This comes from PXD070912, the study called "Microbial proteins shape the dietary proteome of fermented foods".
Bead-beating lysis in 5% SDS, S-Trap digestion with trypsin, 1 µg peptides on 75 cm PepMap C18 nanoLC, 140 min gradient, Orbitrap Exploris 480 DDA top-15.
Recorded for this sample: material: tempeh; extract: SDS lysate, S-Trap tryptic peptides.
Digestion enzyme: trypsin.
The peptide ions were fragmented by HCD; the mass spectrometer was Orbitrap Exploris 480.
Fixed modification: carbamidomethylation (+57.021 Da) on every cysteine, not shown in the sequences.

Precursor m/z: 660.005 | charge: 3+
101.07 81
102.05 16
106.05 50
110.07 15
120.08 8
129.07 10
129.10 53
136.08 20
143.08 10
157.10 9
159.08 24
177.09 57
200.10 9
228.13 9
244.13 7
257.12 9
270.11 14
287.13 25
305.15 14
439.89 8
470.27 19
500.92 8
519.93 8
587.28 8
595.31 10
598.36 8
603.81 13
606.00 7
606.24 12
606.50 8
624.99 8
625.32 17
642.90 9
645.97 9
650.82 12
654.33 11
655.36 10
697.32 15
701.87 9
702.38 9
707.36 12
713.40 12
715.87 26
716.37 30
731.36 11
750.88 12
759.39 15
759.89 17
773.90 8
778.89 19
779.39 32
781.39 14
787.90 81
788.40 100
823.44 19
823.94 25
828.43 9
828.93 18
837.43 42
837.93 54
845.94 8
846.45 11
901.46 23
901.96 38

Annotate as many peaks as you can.
106.05 [y(1)], 177.09 [y(2)], 305.15 [y(3)], 470.27 [b(4)], 598.36 [b(5)], 713.40 [b(6)], 595.31 [b(10)++], 715.87 [b(12)++], 759.39 [b(13)++], 787.90 [b(14)++], 837.43 [b(15)++], 901.46 [b(16)++], 159.08 [y(2)-H2O], 287.13 [y(3)-H2O], 650.82 [b(11)-NH3++], 707.36 [b(12)-NH3++], 750.88 [b(13)-NH3++], 778.89 [b(14)-H2O++], 779.39 [b(14)-NH3++], 828.43 [b(15)-H2O++], 828.93 [b(15)-NH3++], 654.33 [parent-NH3+++], 129.10 [GV-CO internal], 157.10 [GV internal], 200.10 [QA internal], 228.13 [VQ internal], 244.13 [KD internal], 257.12 [QQ internal], 101.07 [imm(Q)], 102.05 [imm(E)], 136.08 [imm(Y)], 716.37 [b(12)++ iso1], 759.89 [b(13)++ iso1], 788.40 [b(14)++ iso1], 837.93 [b(15)++ iso1], 901.96 [b(16)++ iso1]

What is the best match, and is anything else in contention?
AREIKDYGQQQISGVQAS (prob. 0.99)

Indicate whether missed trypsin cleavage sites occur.
2; cleavage was missed after R2 and K5.

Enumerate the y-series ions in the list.
y1, y2 and y3.

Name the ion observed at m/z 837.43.
The peak at m/z 837.43 comes from b(15)++, that is, the first 15 residues (AREIKDYGQQQISGV), charge 2+.

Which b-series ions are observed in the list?
b4, b5, b6, b10, b12, b13, b14, b15 and b16.